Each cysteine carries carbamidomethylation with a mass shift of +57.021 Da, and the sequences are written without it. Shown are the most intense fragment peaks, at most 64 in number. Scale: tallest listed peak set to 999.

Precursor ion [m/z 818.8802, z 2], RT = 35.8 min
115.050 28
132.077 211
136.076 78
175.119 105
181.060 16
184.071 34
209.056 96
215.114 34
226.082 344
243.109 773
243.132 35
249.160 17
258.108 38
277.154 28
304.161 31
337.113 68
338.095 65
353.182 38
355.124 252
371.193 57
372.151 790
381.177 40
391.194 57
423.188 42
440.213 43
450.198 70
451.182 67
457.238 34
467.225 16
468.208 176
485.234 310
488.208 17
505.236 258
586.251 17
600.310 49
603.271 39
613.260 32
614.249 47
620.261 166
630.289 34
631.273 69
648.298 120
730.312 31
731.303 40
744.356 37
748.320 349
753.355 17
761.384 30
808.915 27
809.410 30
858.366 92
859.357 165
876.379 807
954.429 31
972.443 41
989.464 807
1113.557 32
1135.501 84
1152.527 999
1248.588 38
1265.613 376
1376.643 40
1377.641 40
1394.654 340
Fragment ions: 1152.527: y9, 876.379: y7, 989.464: y8, 372.151: b3, 243.109: b2, 1265.613: y10, 748.320: y6, 226.082: b2-NH3, 1394.654: y11, 485.234: b4, 505.236: y4, 355.124: b3-NH3, 468.208: b4-NH3, 620.261: y5, 859.357: y7-NH3, 648.298: b5, 175.119: y1, 858.366: y7-H2O, 1135.501: y9-NH3, 136.076: imm Y, 631.273: b5-NH3, 371.193: int(QEL), 391.194: y3, 972.443: y8-NH3, 1377.641: y11-H2O+i, 1376.643: y11-H2O, 353.182: int(QEL-H2O), 258.108: int(QE), 1248.588: y10-NH3, 744.356: b6-NH3, 243.132: int(EL), 457.238: a4, 630.289: b5-H2O, 215.114: a2, 730.312: y6-H2O, 304.161: y2, 761.384: b6, 277.154: int(LY), 249.160: int(LY-CO), 488.208: y4-NH3, 467.225: b4-H2O
Ranking: {"NQELYIQQDNSER": "99%"}
Modifications: none
Chemical formula: C67H105N21O27
Calculated mass: 1635.7489 Da
Precursor error: -1.9 ppm
Bond coverage: 11 of 12
Source protein: G-patch domain and KOW motifs-containing protein (GPKOW, Q92917)
Organism: Homo sapiens
Order taken from the database: N1-Q2

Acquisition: Organism: Homo sapiens. Spectra were acquired by HCD fragmentation.